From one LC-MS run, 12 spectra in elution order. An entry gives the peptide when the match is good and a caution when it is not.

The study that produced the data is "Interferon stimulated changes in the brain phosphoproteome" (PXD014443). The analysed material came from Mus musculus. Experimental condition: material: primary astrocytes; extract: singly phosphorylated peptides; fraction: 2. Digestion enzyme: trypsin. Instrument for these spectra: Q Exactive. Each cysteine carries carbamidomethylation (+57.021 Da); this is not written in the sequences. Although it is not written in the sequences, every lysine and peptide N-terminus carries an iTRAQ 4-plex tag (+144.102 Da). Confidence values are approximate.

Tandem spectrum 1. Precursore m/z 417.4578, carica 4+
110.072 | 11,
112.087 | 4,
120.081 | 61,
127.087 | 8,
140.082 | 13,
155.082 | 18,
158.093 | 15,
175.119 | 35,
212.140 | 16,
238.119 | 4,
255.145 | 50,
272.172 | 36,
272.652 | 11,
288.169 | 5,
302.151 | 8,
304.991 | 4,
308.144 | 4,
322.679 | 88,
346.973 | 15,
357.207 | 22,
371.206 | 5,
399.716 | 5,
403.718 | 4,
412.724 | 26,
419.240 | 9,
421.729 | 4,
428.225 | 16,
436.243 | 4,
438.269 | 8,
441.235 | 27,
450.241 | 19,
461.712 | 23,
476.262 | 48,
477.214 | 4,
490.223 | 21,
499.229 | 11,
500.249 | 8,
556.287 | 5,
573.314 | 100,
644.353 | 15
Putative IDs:
* HRHS(+79.97)PTGPPGFPR (confidence 0.99)
Labelled peaks:
y5 573.314
b4-H3PO4 2+ 322.679
imm. F 120.081
y2-NH3 255.145
y4 476.262
y2 272.172
y1 175.119
b6-H2O 2+ 461.712
b7-H2O 2+ 490.223
b7-H3PO4 2+ 450.241
internal GP 155.082
b4-H3PO4 644.353
y1-NH3 158.093
b7 2+ 499.229
imm. H 110.072
y3 419.240
internal PGF 302.151
internal GP-CO 127.087
b2 438.269
b3 2+ 288.169
y5-NH3 556.287
b5-H3PO4 2+ 371.206
y11 4+ 308.144
b6-H3PO4 2+ 421.729
imm. R-NH3 112.087

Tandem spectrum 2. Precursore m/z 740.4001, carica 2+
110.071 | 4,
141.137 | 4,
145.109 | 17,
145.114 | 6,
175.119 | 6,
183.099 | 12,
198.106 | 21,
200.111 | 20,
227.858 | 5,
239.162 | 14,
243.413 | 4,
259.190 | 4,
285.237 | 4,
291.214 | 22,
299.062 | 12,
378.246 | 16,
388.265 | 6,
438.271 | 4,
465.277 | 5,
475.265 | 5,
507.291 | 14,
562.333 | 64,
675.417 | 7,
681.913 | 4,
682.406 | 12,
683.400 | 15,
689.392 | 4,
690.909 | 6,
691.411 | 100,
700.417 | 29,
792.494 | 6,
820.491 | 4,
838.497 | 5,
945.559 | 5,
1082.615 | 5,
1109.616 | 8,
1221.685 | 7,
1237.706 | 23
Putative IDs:
* RHS(+79.97)VTLPSSK (confidence 0.85)
* RHSVT(+79.97)LPSSK (confidence 0.10)
Same sequence; the site is what is uncertain.
Labelled peaks, assuming the first:
p-H3PO4 2+ 691.411
y4 562.333
y1 291.214
intact tag 145.109
y2 378.246
b3-H3PO4 507.291
y5 675.417
y3 465.277
b6-H3PO4 820.491
b2 438.271
imm. H 110.071

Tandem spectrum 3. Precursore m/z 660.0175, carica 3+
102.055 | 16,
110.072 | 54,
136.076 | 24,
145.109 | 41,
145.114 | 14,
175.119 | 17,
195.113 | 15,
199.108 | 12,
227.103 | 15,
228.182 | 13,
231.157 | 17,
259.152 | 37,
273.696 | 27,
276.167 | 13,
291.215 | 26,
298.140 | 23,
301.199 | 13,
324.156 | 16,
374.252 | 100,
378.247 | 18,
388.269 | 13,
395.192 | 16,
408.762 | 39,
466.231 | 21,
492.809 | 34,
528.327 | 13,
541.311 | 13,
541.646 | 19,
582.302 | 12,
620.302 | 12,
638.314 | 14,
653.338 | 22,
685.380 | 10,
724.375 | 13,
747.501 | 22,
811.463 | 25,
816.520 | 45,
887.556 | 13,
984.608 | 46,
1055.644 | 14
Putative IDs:
* NPPEAATAPAS(+79.97)PKSK (confidence 0.99)
Labelled peaks:
y4 2+ 374.252
y7-H3PO4 984.608
y5-H3PO4 816.520
intact tag 145.109
y5-H3PO4 2+ 408.762
b1 259.152
y7-H3PO4 2+ 492.809
y1 291.215
y14-H3PO4 2+ 811.463
internal PEA 298.140
b5 653.338
y4 747.501
internal PPEAA 466.231
y2 378.247
a1 231.157
imm. E 102.055
internal PPEA 395.192
internal PPE 324.156
internal PP 195.113
internal PE 227.103
y8-H3PO4 1055.644
y6-H3PO4 887.556
b6 724.375
y8-H3PO4 2+ 528.327
b4 582.302
internal PE-CO 199.108

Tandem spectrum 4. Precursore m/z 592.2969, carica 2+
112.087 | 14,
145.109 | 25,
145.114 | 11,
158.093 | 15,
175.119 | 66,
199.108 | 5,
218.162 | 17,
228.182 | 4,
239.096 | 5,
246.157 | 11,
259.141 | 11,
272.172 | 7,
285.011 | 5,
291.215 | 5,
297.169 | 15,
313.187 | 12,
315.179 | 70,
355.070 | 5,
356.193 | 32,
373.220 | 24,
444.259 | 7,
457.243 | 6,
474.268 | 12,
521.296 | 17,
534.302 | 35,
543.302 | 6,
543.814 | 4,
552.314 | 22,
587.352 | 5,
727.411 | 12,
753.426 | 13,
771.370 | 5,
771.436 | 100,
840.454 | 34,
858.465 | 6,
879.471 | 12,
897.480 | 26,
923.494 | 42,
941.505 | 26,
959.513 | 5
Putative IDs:
* TS(+79.97)PSLTPTR (confidence 0.95)
Labelled peaks:
y7 771.436
b2-H3PO4 315.179
y1 175.119
y8-H3PO4 840.454
y3-NH3 356.193
intact tag 145.109
y3 373.220
a1 218.162
y1-NH3 158.093
imm. R-NH3 112.087
y7-H2O 753.426
y4 474.268
b1 246.157
y2-NH3 259.141
y4-NH3 457.243
p-H3PO4 2+ 543.302
internal TP 199.108
y5 587.352

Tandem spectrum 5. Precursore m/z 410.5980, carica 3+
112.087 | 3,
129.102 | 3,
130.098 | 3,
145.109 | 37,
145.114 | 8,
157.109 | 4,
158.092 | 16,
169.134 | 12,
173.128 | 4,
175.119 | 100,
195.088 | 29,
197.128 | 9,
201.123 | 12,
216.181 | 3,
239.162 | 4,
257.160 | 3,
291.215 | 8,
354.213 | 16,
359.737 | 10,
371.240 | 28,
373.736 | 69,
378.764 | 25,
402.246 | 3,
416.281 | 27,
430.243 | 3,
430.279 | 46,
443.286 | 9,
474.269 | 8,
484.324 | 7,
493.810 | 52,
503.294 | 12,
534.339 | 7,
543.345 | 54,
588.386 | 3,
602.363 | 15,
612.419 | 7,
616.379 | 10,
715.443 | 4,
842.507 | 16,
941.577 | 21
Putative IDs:
* VTEKIPVR (confidence 0.99)
Labelled peaks:
y1 175.119
b4 2+ 373.736
y7 2+ 493.810
b5 2+ 430.279
intact tag 145.109
y3 371.240
y5 2+ 378.764
y1-NH3 158.092
y3-NH3 354.213
internal TEK 503.294
internal PV-CO 169.134
internal TEKI 616.379
y6 2+ 443.286
internal PV 197.128
b3 474.269
y4 484.324
y1-H2O 157.109
imm. R-NH3 112.087
internal EK 402.246
y2-NH3 257.160
a1 216.181

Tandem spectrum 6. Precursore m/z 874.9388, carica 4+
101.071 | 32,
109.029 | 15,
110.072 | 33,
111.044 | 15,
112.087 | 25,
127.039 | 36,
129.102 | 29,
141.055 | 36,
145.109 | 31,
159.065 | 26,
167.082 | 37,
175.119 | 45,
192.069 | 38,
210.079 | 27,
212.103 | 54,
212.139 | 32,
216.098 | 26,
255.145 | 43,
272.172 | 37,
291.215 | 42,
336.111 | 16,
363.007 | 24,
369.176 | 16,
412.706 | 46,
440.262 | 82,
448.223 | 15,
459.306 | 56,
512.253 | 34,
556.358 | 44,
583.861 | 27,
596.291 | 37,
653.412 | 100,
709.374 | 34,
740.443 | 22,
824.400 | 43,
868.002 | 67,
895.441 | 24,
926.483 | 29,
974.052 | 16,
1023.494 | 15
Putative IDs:
* EHANIDAQSGSQAPNPSTTIS(+79.97)PGKSPPPAK (confidence 0.50)
* EHANIDAQSGSQAPNPS(+79.97)TTISPGKSPPPAK (confidence 0.15)
* EHANIDAQSGSQAPNPSTT(+79.97)ISPGKSPPPAK (confidence 0.10)
* EHANIDAQSGSQAPNPST(+79.97)TISPGKSPPPAK (confidence 0.10)
Same sequence; the site is what is uncertain.
Labelled peaks, assuming the first:
y5 653.412
y15-H3PO4 2+ 868.002
y3 459.306
internal PN 212.103
b6 2+ 412.706
y4 556.358
b6 824.400
y1 291.215
b4 596.291
b8 2+ 512.253
b5 709.374
imm. H 110.072
imm. Q 101.071
intact tag 145.109
y9 2+ 583.861
internal QS 216.098
b7 895.441
y6 740.443
b8 1023.494
b7 2+ 448.223

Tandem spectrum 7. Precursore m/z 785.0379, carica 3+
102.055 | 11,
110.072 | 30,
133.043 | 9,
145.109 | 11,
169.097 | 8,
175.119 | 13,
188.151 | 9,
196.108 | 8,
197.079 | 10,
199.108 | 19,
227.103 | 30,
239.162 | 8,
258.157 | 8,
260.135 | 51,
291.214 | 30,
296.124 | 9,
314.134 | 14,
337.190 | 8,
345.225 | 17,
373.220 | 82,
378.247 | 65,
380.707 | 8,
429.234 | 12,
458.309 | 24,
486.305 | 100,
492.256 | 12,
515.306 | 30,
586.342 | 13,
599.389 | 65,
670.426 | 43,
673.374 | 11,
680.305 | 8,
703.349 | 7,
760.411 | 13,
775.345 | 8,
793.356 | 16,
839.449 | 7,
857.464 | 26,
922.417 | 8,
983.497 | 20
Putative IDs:
* DIILAPESCEGS(+79.97)PSSAHSK (confidence 0.99)
Labelled peaks:
b3 486.305
b2 373.220
y2 378.247
b4 599.389
b1 260.135
b5 670.426
imm. H 110.072
y1 291.214
y3 515.306
internal PE 227.103
y7 857.464
a3 458.309
y9-H3PO4 983.497
internal PE-CO 199.108
a2 345.225
y14-H3PO4 2+ 793.356
internal PES 314.134
y4 586.342
y6 760.411
y9-H3PO4 2+ 492.256
y7 2+ 429.234
imm. E 102.055
y5 673.374
intact tag 145.109
internal PES-H2O 296.124
imm. C(cam) 133.043
y12-H3PO4 2+ 680.305
y5 2+ 337.190
y6 2+ 380.707
internal AP 169.097
y3 2+ 258.157
y7-H2O 839.449

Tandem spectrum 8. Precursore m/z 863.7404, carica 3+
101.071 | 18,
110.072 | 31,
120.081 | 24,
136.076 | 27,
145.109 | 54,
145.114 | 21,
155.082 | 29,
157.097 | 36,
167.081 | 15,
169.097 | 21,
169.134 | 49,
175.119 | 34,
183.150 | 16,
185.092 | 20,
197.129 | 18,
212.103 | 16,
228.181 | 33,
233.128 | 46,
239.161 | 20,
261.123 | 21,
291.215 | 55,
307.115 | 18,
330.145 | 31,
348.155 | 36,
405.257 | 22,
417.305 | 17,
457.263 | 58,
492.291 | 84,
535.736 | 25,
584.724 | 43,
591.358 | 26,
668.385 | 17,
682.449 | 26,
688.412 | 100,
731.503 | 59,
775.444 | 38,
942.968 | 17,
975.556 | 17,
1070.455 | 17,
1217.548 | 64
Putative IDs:
* RSS(+79.97)PDDGNDVSPYSLSPVSNK (confidence 0.75)
* RS(+79.97)SPDDGNDVSPYSLSPVSNK (confidence 0.15)
Same sequence; the site is what is uncertain.
Labelled peaks, assuming the first:
y5 688.412
y3 492.291
b3-H3PO4 457.263
y1 291.215
intact tag 145.109
b9 2+ 584.724
y6 775.444
internal SPY 348.155
internal SPY-H2O 330.145
imm. Y 136.076
y4 591.358
b9-H3PO4 2+ 535.736
y2 405.257
b9-H3PO4 1070.455
y8 975.556

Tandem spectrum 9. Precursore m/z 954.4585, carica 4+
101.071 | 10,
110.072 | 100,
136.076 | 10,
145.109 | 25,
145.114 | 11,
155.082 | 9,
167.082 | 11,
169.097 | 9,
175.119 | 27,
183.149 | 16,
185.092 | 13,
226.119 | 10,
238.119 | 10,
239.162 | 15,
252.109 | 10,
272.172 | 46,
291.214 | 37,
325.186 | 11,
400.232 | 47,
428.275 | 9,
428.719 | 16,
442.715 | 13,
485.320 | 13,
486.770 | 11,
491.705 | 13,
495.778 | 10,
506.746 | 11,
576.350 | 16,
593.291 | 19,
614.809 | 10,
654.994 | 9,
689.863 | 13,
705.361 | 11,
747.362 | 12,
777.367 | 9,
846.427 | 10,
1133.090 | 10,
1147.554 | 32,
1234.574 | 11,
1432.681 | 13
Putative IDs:
* QHS(+79.97)NPGHAGPFPVVSAHNPINPTSPTTATMANANR (confidence 0.90)
Labelled peaks:
imm. H 110.072
y11 1147.554
y1 175.119
intact tag 145.109
b4-H3PO4 593.291
b7 2+ 491.705
y14 1432.681
b7-H3PO4 2+ 442.715
b6-H3PO4 747.362
b9-H3PO4 2+ 506.746
internal NPI 325.186
y12 1234.574
imm. Q 101.071
internal AGP 226.119
y7 777.367

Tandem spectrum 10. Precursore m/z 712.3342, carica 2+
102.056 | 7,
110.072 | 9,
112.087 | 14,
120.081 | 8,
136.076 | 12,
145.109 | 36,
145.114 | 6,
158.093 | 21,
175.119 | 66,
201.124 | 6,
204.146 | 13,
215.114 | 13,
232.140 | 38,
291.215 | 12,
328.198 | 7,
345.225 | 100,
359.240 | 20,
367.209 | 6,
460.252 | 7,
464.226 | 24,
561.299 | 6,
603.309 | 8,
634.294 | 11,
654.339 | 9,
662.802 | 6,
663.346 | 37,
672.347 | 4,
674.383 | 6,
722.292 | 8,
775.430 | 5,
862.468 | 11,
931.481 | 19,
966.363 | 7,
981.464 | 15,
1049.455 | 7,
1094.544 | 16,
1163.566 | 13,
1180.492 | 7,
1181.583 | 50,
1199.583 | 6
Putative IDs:
* SYS(+79.97)STLTDLGR (confidence 0.95)
Labelled peaks:
y3 345.225
y1 175.119
b1 232.140
p-H3PO4 2+ 663.346
intact tag 145.109
b3-H3PO4 464.226
y1-NH3 158.093
y9-H3PO4 931.481
b9-H3PO4 1094.544
b8-H3PO4 981.464
imm. R-NH3 112.087
a1 204.146
y2-NH3 215.114
imm. Y 136.076
y8 862.468
y3-NH3 328.198
y4 460.252
y5 561.299
y6 674.383
a2 367.209
y7 775.430

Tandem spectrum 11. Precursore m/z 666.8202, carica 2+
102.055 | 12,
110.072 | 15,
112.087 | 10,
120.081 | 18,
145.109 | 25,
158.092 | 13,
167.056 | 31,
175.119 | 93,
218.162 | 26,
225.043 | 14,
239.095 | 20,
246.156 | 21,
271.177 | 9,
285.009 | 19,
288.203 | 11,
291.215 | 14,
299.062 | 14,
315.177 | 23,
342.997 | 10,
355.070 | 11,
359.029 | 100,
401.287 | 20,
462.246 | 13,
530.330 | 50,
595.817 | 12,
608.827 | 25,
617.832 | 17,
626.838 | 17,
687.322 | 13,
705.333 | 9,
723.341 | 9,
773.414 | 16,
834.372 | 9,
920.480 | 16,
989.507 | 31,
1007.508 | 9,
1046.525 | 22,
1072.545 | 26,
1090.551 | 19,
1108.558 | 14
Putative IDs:
* TS(+79.97)FQDELIR (confidence 0.95)
Labelled peaks:
y1 175.119
y4 530.330
y8-H3PO4 989.507
a1 218.162
intact tag 145.109
b2-H3PO4 315.177
b1 246.156
y3 401.287
imm. F 120.081
p-H3PO4 2+ 617.832
y7 920.480
y6 773.414
y1-NH3 158.092
b3-H3PO4 462.246
imm. E 102.055
y2 288.203
imm. R-NH3 112.087
b5-H3PO4 705.333
y2-NH3 271.177
b6-H3PO4 834.372

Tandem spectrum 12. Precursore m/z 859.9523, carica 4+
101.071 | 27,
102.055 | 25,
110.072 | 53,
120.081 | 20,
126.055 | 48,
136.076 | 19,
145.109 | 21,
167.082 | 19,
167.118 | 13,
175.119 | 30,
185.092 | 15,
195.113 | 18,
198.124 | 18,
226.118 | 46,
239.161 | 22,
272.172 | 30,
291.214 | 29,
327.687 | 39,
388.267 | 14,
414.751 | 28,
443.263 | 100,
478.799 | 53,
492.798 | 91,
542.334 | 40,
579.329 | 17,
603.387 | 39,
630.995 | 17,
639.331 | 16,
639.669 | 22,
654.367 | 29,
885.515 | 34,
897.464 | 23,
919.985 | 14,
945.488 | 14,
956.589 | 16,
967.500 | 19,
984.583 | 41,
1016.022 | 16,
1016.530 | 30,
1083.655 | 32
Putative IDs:
* KWPQGVVPQPPPSTPATTEITTT(+79.97)PERPR (confidence 0.50)
* KWPQGVVPQPPPST(+79.97)PATTEITTTPERPR (confidence 0.10)
* KWPQGVVPQPPPS(+79.97)TPATTEITTTPERPR (confidence 0.10)
* KWPQGVVPQPPPSTPATTEITT(+79.97)TPERPR (confidence 0.05)
Same sequence; the site is what is uncertain.
Labelled peaks, assuming the first:
b5 2+ 443.263
b6 2+ 492.798
internal PQ 226.118
b6 984.583
b7 2+ 542.334
y5 2+ 327.687
b2 603.387
b5 885.515
b7 1083.655
y1 175.119
y19-H3PO4 2+ 13C 1016.530
y2 272.172
y5 654.367
b4 2+ 414.751
imm. Q 101.071
imm. E 102.055
intact tag 145.109
internal PS-H2O 167.082
y18-H3PO4 2+ 967.500
internal PP 195.113
internal PQ-CO 198.124
y19-H3PO4 2+ 1016.022
a6 956.589
internal PS 185.092
internal PP-CO 167.118